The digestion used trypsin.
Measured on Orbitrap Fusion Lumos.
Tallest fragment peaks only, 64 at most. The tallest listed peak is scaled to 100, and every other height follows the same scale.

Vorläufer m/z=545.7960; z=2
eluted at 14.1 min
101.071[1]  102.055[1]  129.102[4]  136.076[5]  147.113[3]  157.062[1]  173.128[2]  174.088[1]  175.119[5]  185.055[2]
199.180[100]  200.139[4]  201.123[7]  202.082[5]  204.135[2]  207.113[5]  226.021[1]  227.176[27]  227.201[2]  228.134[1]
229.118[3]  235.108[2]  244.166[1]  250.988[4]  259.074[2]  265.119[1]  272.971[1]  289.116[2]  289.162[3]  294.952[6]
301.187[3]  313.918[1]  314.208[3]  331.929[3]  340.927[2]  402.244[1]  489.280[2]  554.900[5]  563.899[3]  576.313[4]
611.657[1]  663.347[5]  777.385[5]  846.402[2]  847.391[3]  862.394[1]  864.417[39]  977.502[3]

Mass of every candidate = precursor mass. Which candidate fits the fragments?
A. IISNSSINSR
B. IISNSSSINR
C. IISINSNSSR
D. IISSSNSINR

The answer is B.

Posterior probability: 0.99
Interpreted peaks: 173.13: internal IS-CO, 174.09: internal SN-CO, 175.12: y1, 199.18: a2, 200.14: internal IN-CO, 201.12: internal IS, 202.08: internal SN, 227.18: b2, 228.13: internal IN, 289.12: internal SNS, 289.16: y2, 314.21: b3, 402.24: y3, 489.28: y4, 576.31: y5, 663.35: y6, 777.39: y7, 846.40: y8-H2O, 847.39: y8-NH3, 864.42: y8, 977.50: y9